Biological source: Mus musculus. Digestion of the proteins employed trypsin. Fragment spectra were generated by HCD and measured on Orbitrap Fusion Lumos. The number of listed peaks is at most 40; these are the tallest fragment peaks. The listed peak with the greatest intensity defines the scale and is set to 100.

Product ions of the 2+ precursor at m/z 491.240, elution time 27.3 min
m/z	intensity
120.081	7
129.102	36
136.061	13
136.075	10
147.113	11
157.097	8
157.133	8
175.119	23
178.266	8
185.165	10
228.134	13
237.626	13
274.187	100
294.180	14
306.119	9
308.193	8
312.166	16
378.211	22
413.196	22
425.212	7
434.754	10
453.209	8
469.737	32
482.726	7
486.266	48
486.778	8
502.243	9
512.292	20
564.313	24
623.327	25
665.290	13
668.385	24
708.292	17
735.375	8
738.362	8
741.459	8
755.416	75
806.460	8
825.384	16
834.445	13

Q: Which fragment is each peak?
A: 175.12 y1 +R, 274.19 y2 +V, 486.27 y4 +PD, 623.33 y5 +H, 312.17 y5²⁺, 825.38 y7 +SD, 413.20 y7²⁺, 157.10 b1 +(carb)-L, 708.29 b6, 129.10 a1, 482.73 precursor-NH3²⁺

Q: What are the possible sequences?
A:
  (carb)-LSDHPDVR - 85%

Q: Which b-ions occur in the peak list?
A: b1 and b6.